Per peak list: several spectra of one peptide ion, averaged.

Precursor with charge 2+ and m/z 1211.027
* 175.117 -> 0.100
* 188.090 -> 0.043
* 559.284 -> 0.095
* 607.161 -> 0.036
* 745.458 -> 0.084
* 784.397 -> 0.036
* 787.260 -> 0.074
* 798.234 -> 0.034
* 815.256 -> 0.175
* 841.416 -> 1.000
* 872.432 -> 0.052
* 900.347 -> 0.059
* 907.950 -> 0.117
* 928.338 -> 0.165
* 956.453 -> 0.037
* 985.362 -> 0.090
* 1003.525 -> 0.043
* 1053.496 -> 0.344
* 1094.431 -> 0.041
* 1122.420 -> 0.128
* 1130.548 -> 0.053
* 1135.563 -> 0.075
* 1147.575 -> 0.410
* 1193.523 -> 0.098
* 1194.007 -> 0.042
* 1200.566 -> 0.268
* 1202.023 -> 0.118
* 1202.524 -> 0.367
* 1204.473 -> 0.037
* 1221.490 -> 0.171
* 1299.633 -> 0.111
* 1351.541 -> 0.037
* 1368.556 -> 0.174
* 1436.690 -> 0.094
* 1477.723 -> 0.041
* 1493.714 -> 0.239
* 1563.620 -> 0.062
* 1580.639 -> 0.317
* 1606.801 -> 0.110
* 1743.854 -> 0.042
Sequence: C[+57.0215]GNC[+57.0215]DAHLGHVFPDGPQPTGER - very strong
PTMs: carbamidomethylation on C1 and carbamidomethylation on C4
Elemental formula: C100H149N33O34S2
Monoisotopic mass: 2420.0386 Da
Matched intensity: 84%
Bond coverage: 12 of 21
Protein's organism: Escherichia coli
Identified fragments: 175.117 y1, 559.284 y5, 607.161 b5, 784.397 y7, 787.260 a7, 798.234 b7-NH3, 815.256 b7, 841.416 y8, 872.432 y16²⁺, 900.347 a8, 907.950 y17²⁺, 928.338 b8, 985.362 b9, 1053.496 y10, 1094.431 a10, 1122.420 b10, 1200.566 y11, 1202.023 prec-H2O²⁺, 1202.524 prec-NH3²⁺, 1204.473 b11-NH3, 1221.490 b11, 1299.633 y12, 1351.541 b12-NH3, 1368.556 b12, 1436.690 y13, 1493.714 y14, 1563.620 b14-NH3, 1580.639 b14, 1606.801 y15, 1743.854 y16

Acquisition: The biological source of the sample is Escherichia coli. Fragmentation technique: HCD.